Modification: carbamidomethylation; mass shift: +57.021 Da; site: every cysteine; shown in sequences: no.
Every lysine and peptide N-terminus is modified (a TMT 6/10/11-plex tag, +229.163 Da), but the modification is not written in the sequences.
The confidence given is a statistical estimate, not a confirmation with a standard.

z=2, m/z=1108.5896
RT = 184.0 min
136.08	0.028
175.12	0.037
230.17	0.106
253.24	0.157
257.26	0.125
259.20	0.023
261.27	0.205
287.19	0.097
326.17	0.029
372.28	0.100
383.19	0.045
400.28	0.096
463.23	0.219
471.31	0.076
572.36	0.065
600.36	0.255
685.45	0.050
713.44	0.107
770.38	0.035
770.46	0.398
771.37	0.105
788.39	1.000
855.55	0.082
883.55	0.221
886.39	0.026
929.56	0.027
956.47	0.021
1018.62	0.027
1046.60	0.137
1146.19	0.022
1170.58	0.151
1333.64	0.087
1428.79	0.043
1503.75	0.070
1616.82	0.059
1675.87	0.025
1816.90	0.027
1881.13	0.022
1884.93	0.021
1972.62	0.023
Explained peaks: 175.12 (y1) | 463.23 (y4) | 788.39 (y7) | 1170.58 (y11) | 1333.64 (y12) | 1503.75 (y14) | 1616.82 (y15) | 1816.90 (y17) | 287.19 (b1) | 400.28 (b2) | 471.31 (b3) | 600.36 (b4) | 713.44 (b5) | 770.46 (b6) | 883.55 (b7) | 1046.60 (b8) | 1428.79 (b12) | 770.38 (y7-H2O) | 771.37 (y7-NH3) | 886.39 (y8-NH3) | 259.20 (a1) | 372.28 (a2) | 572.36 (a4) | 685.45 (a5) | 855.55 (a7) | 1018.62 (a8) | 326.17 (int DPL) | 383.19 (int PAVD) | 136.08 (imm. Y) | 230.17 (whole tag)
Best hit: GIAELGIYPAVDPLDSNSR
Certainty: high
Calculated mass: 2215.1688 Da | Mass error: -1.9 ppm | Backbone bonds with an ion: 11 of 18 | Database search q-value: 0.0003 | Measured neutral mass: 2215.165 Da | Order taken from the database: P9-D12, P13-D15, S16-S18

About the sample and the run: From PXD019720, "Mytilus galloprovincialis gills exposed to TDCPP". Taxon: Mytilus galloprovincialis. Sample details: run type: fraction series; material: gills; mixed conditions: control, solvent control (acetone) and TDCPP 10 µg/L at 7 and 28 days; extract: high pH reversed-phase peptide fraction; fraction: fraction 6. Protein digestion was performed with trypsin. Measured on LTQ Orbitrap Elite.